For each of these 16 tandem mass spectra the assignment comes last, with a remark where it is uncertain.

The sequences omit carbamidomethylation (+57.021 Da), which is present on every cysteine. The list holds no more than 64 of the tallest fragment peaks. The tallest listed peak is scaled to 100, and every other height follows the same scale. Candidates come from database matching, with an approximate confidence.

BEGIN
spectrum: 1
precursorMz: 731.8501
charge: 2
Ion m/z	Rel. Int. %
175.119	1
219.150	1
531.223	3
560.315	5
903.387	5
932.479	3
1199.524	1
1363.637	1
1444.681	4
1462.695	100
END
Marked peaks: 175.119 is y1; 219.150 is a2; 531.223 is b4; 560.315 is y6; 903.387 is b8; 932.479 is y10; 1199.524 is y12-NH3; 1363.637 is y13; 1462.695 is precursor
ID: VFFDVSADGSALGR with a sodium ion in place of a proton (+21.982 Da); the site is not settled
Confidence in the match: 40%
Observed mass: 1461.686 Da

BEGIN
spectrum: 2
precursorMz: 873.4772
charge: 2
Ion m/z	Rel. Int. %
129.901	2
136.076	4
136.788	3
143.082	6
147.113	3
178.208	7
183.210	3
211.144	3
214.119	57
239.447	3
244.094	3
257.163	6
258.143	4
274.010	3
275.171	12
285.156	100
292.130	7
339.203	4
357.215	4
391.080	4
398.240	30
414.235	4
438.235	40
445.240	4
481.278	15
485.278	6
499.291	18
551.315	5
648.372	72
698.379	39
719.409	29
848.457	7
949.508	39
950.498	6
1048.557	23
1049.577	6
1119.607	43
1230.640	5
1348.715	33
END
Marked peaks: 136.076 is imm. Y; 143.082 is b1; 147.113 is y1; 211.144 is internal PI; 214.119 is b2; 257.163 is a3; 258.143 is y2-NH3; 275.171 is y2; 285.156 is b3; 292.130 is internal YQ; 357.215 is internal AALT; 398.240 is b4; 414.235 is internal ALTQ; 438.235 is y3; 481.278 is b5-H2O; 499.291 is b5; 551.315 is y4; 648.372 is y5; 698.379 is b7; 719.409 is y6; 848.457 is y7; 949.508 is y8; 1119.607 is y10; 1230.640 is y11-NH3; 1348.715 is y12
ID: [Carbamyl]-VAALTQAVTEAPIYQK
Confidence in the match: 90%
Formula: C78H128N20O25 | Precursor mass error: +2.2 ppm | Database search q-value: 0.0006 | Observed mass: 1744.940 Da

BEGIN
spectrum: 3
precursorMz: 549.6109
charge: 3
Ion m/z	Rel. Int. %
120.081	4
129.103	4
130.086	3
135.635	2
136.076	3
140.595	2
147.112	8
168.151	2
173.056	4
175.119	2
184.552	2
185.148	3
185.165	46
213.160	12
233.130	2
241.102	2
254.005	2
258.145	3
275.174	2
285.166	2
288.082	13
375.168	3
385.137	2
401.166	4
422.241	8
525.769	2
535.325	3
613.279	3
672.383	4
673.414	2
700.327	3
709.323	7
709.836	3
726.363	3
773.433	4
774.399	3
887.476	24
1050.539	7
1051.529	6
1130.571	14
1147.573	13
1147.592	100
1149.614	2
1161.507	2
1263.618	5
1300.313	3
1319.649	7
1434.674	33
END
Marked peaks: 120.081 is imm. F; 129.103 is y1-H2O; 130.086 is y1-NH3; 136.076 is imm. Y; 147.112 is y1; 173.056 is internal N[Deamidated]G; 185.165 is a2; 213.160 is b2; 258.145 is y2-NH3; 275.174 is y2; 288.082 is internal N[Deamidated]GD; 375.168 is internal PYN; 385.137 is internal N[Deamidated]GDP; 401.166 is internal LN[Deamidated]GD; 422.241 is y3; 525.769 is y8^2+; 535.325 is y4; 672.383 is y5; 709.323 is y12-NH3^2+; 726.363 is internal PYNTHL; 773.433 is y6; 887.476 is y7; 1050.539 is y8; 1130.571 is y9-NH3; 1147.592 is y9; 1319.649 is y11; 1434.674 is y12
ID: VLN[Deamidated]GDPYNTHLFQK
Confidence in the match: 90%
Formula: C75H111N19O23 | Precursor mass error: +0.5 ppm | Protein match: Zinc finger protein Xfin-like (LOC113502147, A0A7E5WG01) | Observed mass: 1645.811 Da

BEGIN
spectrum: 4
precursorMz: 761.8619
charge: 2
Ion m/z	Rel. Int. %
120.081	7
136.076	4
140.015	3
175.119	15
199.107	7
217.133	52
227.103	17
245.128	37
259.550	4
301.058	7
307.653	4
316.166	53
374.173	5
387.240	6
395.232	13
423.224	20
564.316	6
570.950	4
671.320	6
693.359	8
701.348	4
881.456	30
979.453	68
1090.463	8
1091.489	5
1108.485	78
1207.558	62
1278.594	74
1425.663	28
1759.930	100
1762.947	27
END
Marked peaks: 120.081 is imm. F; 175.119 is y1; 217.133 is a2; 245.128 is b2; 316.166 is b3; 564.316 is y4; 693.359 is y5; 979.453 is y8; 1108.485 is y9; 1207.558 is y10; 1278.594 is y11; 1425.663 is y12
ID: PFAVEGNDELFER
Confidence in the match: 99%
Formula: C68H99N17O23 | Precursor mass error: -0.5 ppm | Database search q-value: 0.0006 | Protein match: Microtubule-associated protein 1A-like (LOC113508695, A0A7E5X2Y6) | Observed mass: 1521.709 Da

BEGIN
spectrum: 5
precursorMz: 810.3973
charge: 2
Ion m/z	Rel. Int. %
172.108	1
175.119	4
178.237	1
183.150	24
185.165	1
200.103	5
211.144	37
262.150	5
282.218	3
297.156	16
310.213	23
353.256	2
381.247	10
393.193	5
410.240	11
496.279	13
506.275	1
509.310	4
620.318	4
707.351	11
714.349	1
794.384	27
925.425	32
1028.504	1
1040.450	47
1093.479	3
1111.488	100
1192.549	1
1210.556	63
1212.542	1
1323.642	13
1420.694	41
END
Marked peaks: 172.108 is a2; 175.119 is y1; 183.150 is internal PL-CO; 200.103 is b2; 211.144 is internal PL; 262.150 is y2; 297.156 is b3; 310.213 is internal VPL; 381.247 is internal PLVA; 393.193 is y3; 410.240 is b4; 496.279 is internal PLVAD; 506.275 is y4; 509.310 is b5; 620.318 is y5; 707.351 is y6; 794.384 is y7; 925.425 is y8; 1040.450 is y9; 1093.479 is y10-H2O; 1111.488 is y10; 1192.549 is y11-H2O; 1210.556 is y11; 1323.642 is y12; 1420.694 is y13
ID: [Carbamyl]-GVPLVADMSSNIMSR
Confidence in the match: 85%
Formula: C66H114N20O23S2 | Precursor mass error: -0.4 ppm | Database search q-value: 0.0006 | Protein match: Phosphoserine aminotransferase (LOC113500574, A0A7E5W997) | Observed mass: 1618.780 Da

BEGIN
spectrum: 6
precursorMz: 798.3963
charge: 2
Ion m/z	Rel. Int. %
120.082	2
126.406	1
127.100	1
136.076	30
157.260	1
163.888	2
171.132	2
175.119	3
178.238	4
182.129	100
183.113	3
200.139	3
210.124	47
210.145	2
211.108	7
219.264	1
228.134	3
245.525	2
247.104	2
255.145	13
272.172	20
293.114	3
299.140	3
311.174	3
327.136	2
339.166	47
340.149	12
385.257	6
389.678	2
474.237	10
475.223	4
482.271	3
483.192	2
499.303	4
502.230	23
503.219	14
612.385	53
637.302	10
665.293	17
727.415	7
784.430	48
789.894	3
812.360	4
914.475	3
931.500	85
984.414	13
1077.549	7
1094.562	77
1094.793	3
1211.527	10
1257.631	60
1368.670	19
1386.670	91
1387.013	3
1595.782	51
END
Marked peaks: 120.082 is imm. F; 136.076 is imm. Y; 175.119 is y1; 200.139 is a2; 210.124 is b2-H2O; 211.108 is b2-NH3; 228.134 is b2; 255.145 is y2-NH3; 272.172 is y2; 299.140 is internal YY-CO; 311.174 is a3; 327.136 is internal YY; 339.166 is b3; 385.257 is y3; 474.237 is a4; 482.271 is y4-NH3; 499.303 is y4; 502.230 is b4; 612.385 is y5; 637.302 is a5; 665.293 is b5; 727.415 is y6; 784.430 is y7; 789.894 is precursor-NH3^2+; 812.360 is b6; 914.475 is y8-NH3; 931.500 is y8; 984.414 is b8; 1077.549 is y9-NH3; 1094.562 is y9; 1211.527 is b10; 1257.631 is y10; 1368.670 is y11; 1595.782 is precursor
ID: QVE[Dehydrated]YYFGDLNLPR
Confidence in the match: 90%
Formula: C75H106N18O21 | Precursor mass error: +0.0 ppm | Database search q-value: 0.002 | Observed mass: 1594.778 Da

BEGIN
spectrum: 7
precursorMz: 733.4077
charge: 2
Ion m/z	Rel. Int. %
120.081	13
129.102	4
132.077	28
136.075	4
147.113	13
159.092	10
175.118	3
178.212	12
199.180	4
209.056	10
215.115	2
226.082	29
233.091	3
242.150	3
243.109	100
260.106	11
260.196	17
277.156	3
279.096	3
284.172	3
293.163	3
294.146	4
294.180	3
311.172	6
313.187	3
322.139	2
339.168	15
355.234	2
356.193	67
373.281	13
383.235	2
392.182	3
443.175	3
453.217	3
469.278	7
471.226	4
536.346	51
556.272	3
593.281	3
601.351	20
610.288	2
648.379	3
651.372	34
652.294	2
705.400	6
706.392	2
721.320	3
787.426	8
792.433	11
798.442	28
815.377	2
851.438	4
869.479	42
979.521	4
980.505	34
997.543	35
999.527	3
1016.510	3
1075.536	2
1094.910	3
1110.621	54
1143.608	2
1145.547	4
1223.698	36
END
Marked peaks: 120.081 is imm. F; 129.102 is y1-H2O; 136.075 is imm. Y; 147.113 is y1; 215.115 is a2; 226.082 is b2-NH3; 242.150 is internal QL; 243.109 is b2; 260.196 is y2; 277.156 is internal YL; 279.096 is internal N[Deamidated]Y; 313.187 is internal LQA; 339.168 is b3-NH3; 355.234 is internal QLL; 356.193 is b3; 373.281 is y3; 392.182 is internal N[Deamidated]YL; 469.278 is b4; 536.346 is y4; 651.372 is y5; 798.442 is y6; 869.479 is y7; 980.505 is y8-NH3; 997.543 is y8; 1110.621 is y9; 1223.698 is y10
ID: NQLLQAFN[Deamidated]YLLK
Confidence in the match: 99%
Formula: C69H108N16O19 | Precursor mass error: +2.2 ppm | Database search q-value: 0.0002 | Observed mass: 1464.801 Da

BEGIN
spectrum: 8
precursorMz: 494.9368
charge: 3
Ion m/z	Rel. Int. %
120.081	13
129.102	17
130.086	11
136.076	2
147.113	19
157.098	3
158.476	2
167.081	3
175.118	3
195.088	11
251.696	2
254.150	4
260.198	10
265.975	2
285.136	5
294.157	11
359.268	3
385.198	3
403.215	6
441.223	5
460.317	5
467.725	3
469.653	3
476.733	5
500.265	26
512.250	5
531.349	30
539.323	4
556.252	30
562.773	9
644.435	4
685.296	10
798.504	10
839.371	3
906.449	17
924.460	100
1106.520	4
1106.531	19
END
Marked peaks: 120.081 is imm. F; 129.102 is y1-H2O; 130.086 is y1-NH3; 147.113 is y1; 157.098 is internal GV; 195.088 is b2; 260.198 is y2; 294.157 is b3; 359.268 is y3; 441.223 is b4; 460.317 is y4; 467.725 is b9-H2O^2+; 476.733 is b9^2+; 512.250 is b10^2+; 531.349 is y5; 556.252 is b5; 562.773 is b11^2+; 644.435 is y6; 685.296 is b6; 798.504 is y8; 839.371 is b8; 1106.531 is b11-H2O
ID: HGVFDEAT[Dehydrated]IATVLK
Confidence in the match: 85%
Formula: C68H107N17O20 | Precursor mass error: +0.5 ppm | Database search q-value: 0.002 | Observed mass: 1481.789 Da

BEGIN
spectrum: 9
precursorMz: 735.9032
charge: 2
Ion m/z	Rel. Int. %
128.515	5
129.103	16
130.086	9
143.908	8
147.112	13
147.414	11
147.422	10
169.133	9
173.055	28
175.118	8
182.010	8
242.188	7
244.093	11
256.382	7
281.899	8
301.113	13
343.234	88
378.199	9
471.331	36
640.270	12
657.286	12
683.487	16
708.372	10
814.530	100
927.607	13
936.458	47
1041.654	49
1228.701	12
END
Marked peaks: 129.103 is y1-H2O; 130.086 is y1-NH3; 147.112 is y1; 173.055 is b2; 242.188 is internal IK; 244.093 is b3; 301.113 is b4; 343.234 is y3; 471.331 is y4; 640.270 is b7-NH3; 657.286 is b7; 683.487 is y6; 814.530 is y7; 927.607 is y8; 1041.654 is y9
ID: N[Deamidated]GAGENIMVIKPVK
Confidence in the match: 98%
Formula: C64H111N17O20S | Precursor mass error: +0.4 ppm | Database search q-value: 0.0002 | Protein match: RNA polymerase II-associated protein 3 (LOC113502366, A0A7E5WHS3) | Observed mass: 1469.792 Da

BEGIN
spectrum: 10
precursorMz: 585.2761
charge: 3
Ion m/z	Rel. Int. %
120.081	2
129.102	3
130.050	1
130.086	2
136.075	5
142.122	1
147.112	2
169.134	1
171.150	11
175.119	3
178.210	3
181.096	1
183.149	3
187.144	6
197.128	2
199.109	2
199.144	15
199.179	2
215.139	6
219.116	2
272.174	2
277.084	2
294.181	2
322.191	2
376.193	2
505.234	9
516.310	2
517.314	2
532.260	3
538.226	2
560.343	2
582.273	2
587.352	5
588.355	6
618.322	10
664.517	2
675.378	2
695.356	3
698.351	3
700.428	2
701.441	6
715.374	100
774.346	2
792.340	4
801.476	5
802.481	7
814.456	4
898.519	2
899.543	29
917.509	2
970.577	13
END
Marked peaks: 175.119 is y1; 187.144 is a2; 197.128 is b2-H2O; 215.139 is b2; 277.084 is internal EM[Oxidation]; 376.193 is y3; 505.234 is y4; 532.260 is b5; 618.322 is y5; 698.351 is y6-NH3; 715.374 is y6; 792.340 is b7
ID: LTTTDMEM[Oxidation]VPLENSR at M+1
Confidence in the match: 90%
Other contenders: LTTTDM[Oxidation]EMVPLENSR at M+1 (5%)
The fragments leave the site open.
Formula: C71H121N19O28S2 | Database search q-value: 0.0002 | Protein match: Leucine-rich PPR motif-containing protein, mitochondrial (LOC113497831, A0A7E5VYJ3) | Observed mass: 1752.806 Da (M+1 peak)

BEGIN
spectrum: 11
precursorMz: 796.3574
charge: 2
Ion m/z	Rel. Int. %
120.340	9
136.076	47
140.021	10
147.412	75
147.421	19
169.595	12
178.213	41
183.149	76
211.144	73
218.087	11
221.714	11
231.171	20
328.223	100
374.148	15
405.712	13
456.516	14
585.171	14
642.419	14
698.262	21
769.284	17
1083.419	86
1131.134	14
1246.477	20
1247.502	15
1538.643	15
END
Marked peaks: 136.076 is imm. Y; 183.149 is internal PL-CO; 211.144 is internal PL; 231.171 is y2; 328.223 is y3; 585.171 is b5; 698.262 is b6; 769.284 is b7; 1083.419 is b11-H2O; 1246.477 is b12-H2O
ID: DN[Deamidated]HCGIASSASYPLV
Confidence in the match: 85%
Formula: C67H102N18O25S | Precursor mass error: +1.1 ppm | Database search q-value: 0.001 | Protein match: Cathepsin L-like (LOC113506377, A0A7E5WWZ6) | Observed mass: 1590.700 Da

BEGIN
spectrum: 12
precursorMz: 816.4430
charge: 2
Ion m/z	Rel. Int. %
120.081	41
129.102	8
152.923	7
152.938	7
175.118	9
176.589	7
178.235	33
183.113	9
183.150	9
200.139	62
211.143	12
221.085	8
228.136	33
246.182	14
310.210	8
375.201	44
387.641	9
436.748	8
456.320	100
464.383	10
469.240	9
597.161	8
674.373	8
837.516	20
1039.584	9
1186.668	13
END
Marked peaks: 120.081 is imm. F; 129.102 is y1-H2O; 183.150 is internal PI-CO; 200.139 is a2; 211.143 is internal PI; 228.136 is b2; 246.182 is y2; 375.201 is b3; 456.320 is y4; 837.516 is y8; 1039.584 is y10; 1186.668 is y11
ID: NLFAFDSPNAVPIVK
Confidence in the match: 99%
Formula: C77H118N18O21 | Precursor mass error: -0.3 ppm | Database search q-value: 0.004 | Protein match: asparaginase (LOC113504784, A0A7E5WQV4) | Observed mass: 1630.871 Da

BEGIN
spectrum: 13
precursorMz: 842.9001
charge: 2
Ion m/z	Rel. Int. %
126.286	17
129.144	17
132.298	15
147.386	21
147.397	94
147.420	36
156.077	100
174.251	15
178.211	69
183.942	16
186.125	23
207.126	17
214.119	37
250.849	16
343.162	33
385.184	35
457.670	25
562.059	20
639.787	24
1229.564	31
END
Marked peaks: 156.077 is y1; 186.125 is a2; 214.119 is b2; 343.162 is b3; 385.184 is y4; 1229.564 is y12
ID: NVEIHDTAYSAVTGAH
Confidence in the match: 90%
Formula: C72H109N21O26 | Precursor mass error: +0.2 ppm | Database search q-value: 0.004 | Observed mass: 1683.786 Da

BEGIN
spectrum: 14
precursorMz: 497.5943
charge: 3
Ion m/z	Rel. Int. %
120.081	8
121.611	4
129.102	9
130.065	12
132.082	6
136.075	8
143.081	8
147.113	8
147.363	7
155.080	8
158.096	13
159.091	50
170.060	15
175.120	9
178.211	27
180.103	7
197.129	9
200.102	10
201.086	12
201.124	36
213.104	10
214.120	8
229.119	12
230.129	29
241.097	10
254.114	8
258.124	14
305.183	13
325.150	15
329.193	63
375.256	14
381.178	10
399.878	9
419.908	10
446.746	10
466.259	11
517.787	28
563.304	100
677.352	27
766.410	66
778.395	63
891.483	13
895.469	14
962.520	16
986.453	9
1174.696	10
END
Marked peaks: 143.081 is internal AA; 155.080 is internal PG; 159.091 is imm. W; 175.120 is y1; 200.102 is internal AQ; 214.120 is internal AAA; 230.129 is a2; 258.124 is b2; 329.193 is y3; 466.259 is y4; 563.304 is y5; 677.352 is y6; 778.395 is y7; 891.483 is y8; 962.520 is y9
ID: WAQAAALTNPHPGR at M+1
Confidence in the match: 99%
Formula: C66H100N22O18 | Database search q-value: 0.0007 | Protein match: Poly(A) RNA polymerase, mitochondrial-like isoform X1 (LOC113495574, A0A7E5VPC1) | Observed mass: 1489.761 Da (M+1 peak)

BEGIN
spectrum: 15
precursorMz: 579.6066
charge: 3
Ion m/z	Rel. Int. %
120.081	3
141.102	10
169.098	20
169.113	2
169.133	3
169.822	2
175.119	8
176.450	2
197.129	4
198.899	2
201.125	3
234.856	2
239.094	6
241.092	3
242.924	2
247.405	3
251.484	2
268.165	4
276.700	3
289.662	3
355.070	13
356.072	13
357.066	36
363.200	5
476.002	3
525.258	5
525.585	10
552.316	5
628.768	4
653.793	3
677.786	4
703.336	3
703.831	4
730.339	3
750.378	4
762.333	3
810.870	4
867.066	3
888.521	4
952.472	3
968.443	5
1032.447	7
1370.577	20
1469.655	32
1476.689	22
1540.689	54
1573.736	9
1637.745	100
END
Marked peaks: 141.102 is internal PA-CO; 169.098 is internal PA; 169.133 is a2; 175.119 is y1; 197.129 is b2; 268.165 is b3; 552.316 is y4; 628.768 is y9^2+; 750.378 is y6-CH4SO; 762.333 is y12-NH3^2+; 810.870 is y13-NH3^2+; 968.443 is y7-CH4SO; 1032.447 is y7; 1370.577 is y10; 1469.655 is y11; 1476.689 is y12-CH4SO; 1540.689 is y12; 1573.736 is y13-CH4SO; 1637.745 is y13
ID: VPAVNSHW[Dioxidation]M[Oxidation]DTYIR
Confidence in the match: 90%
Formula: C76H113N21O24S | Precursor mass error: -0.5 ppm | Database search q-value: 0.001 | Protein match: dihydrolipoyllysine-residue acetyltransferase (LOC113507738, A0A7E5X265) | Observed mass: 1735.798 Da

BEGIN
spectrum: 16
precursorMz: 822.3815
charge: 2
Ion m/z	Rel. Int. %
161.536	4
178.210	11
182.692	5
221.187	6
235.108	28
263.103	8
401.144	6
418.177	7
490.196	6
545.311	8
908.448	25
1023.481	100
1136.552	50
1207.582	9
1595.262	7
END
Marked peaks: 235.108 is a2; 263.103 is b2; 490.196 is b5-H2O; 545.311 is y4; 908.448 is y7; 1023.481 is y8; 1136.552 is y9; 1207.582 is y10
ID: DFSSALN[Deamidated]SFEELQR
Confidence in the match: 90%
Formula: C71H106N18O27 | Precursor mass error: +0.6 ppm | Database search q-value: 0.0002 | Protein match: Eukaryotic translation initiation factor 3 subunit C (LOC113503061, A0A7E5WK01) | Observed mass: 1642.748 Da

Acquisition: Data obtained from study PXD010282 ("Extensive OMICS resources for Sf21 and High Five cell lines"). Organisms in this study: Spodoptera frugiperda and Trichoplusia ni. Digest: trypsin. Fragment m/z values are singly charged equivalents where a charge could be assigned, and as recorded otherwise.